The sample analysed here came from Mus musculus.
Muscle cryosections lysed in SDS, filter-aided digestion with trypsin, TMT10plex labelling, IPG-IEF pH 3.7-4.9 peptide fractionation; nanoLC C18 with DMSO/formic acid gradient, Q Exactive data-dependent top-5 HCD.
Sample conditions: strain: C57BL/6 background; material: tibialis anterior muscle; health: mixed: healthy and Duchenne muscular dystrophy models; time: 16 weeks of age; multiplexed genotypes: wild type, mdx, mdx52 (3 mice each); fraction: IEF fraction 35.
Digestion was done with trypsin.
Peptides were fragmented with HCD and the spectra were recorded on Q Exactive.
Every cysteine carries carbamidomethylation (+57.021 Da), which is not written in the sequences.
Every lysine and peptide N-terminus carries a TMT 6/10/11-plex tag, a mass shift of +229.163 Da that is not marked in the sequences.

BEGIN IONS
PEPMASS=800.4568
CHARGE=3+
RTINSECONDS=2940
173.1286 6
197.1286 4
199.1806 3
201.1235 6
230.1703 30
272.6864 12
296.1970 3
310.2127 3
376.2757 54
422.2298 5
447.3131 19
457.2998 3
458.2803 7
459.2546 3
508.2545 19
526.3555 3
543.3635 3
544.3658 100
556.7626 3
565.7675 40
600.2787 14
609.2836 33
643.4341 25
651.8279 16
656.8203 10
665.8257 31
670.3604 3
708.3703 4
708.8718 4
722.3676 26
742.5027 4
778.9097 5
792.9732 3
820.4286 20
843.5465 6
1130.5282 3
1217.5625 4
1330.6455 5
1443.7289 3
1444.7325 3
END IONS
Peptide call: RAEQEGDDSLLITVVPAK 99%
PTMs: only the fixed ones | Chemical formula: C99[13C]8H181N25[15N]2O34 | Theoretical neutral mass: 2398.3473 Da | Bond coverage: 12 of 17 | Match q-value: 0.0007 | Taxon: Mus musculus | Neutral mass: 2398.349 Da | Residues the ladder does not order: R1-E5, G6-D7
Peaks accounted for: 376.28 (y1), 447.31 (y2), 544.37 (y3), 272.69 (y3^2+), 643.43 (y4), 742.50 (y5), 843.55 (y6), 422.23 (b5^2+), 508.25 (b7^2+), 1130.53 (b8), 565.77 (b8^2+), 1217.56 (b9), 609.28 (b9^2+), 1330.65 (b10), 665.83 (b10^2+), 1443.73 (b11), 722.37 (b11^2+), 778.91 (b12^2+), 526.36 (y8-H2O^2+), 556.76 (b8-H2O^2+), 600.28 (b9-H2O^2+), 656.82 (b10-H2O^2+), 820.43 (b13-H2O^2+), 173.13 (internal SL-CO), 197.13 (internal VP), 201.12 (internal SL), 296.20 (internal VVP), 230.17 (intact tag), 1444.73 (b11 13C)